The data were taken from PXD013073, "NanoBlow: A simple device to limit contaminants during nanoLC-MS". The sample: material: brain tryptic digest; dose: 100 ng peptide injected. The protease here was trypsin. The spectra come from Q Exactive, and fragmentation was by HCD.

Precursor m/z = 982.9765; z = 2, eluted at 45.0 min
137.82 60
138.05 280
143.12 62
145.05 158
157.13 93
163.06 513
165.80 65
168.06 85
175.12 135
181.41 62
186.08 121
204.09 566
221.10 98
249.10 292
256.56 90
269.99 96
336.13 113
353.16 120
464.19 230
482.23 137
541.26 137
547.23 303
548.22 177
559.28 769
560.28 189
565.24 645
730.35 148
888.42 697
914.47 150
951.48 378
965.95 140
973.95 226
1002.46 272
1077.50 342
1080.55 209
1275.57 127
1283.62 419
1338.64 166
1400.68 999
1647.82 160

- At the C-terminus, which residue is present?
  R (arginine).

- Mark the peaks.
  1400.68 y13; 559.28 y5; 888.42 y8; 565.24 b5; 1077.50 b10; 547.23 b5-H2O; 249.10 b2; 1002.46 y9; 464.19 b4; 973.95 precursor-H2O++; 482.23 b9++; 175.12 y1; 1275.57 b12; 353.16 int HSQ; 336.13 b3; 221.10 a2

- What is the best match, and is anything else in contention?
  [Gln->pyro-Glu]-QHSQTPSTLNPTMPASER 90%

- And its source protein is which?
  Ras/Rap GTPase-activating protein SynGAP (Syngap1, F6SEU4), residues 1133 to 1150.

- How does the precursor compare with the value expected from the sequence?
  Against the calculated m/z of 982.9602, the error is +16.6 ppm.

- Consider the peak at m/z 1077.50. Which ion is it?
  That's b10 at m/z 1077.50, in other words the first 10 residues (QHSQTPSTLN), charge 1+.